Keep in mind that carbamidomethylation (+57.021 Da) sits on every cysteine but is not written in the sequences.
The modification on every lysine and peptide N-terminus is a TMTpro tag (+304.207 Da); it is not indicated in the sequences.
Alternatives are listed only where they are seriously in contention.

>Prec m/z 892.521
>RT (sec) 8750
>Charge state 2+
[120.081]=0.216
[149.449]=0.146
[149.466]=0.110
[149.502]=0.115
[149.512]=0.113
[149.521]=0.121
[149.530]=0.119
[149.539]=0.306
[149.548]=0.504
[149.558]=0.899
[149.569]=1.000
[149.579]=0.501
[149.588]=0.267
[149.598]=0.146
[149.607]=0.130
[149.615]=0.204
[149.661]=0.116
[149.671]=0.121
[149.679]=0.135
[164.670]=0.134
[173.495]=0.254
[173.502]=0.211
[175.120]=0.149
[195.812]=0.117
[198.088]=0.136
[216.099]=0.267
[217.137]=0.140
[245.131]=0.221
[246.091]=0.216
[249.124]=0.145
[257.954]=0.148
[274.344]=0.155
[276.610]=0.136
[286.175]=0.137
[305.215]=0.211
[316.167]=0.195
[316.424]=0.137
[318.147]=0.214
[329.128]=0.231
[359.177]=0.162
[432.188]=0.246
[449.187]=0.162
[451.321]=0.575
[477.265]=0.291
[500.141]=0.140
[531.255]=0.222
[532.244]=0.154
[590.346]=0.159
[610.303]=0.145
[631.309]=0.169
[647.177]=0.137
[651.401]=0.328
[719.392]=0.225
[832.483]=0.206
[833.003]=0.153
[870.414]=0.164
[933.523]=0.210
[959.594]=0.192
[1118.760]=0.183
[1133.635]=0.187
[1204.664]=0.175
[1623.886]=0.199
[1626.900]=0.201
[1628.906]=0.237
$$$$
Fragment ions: y1 = 451.321; y3 = 651.401; b2 = 477.265; b3 = 590.346; b4 = 719.392; b5 = 832.483; b6 = 933.523; b8 = 1133.635; b9 = 1204.664; tag ion = 305.215
Putative IDs:
#1 GDLELTTVAEK (confidence 0.99)
Modifications: only the fixed ones
Calculated monoisotopic mass: 1783.0224 Da
Share of listed intensity explained: 18%
Bond coverage: 8 of 10
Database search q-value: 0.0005
Source protein: Isoform 2 of CAP-Gly domain-containing linker protein 2 (Clip2, Q9Z0H8-2)
Protein positions: 458-468
Taxon: Mus musculus
Measured neutral mass: 1783.027 Da
Order not shown by the fragments: G1-D2, T7-V8

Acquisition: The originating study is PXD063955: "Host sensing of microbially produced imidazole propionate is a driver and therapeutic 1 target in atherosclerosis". Taxon: Mus musculus. The peptides result from digestion with trypsin. These are HCD spectra acquired on Orbitrap Fusion.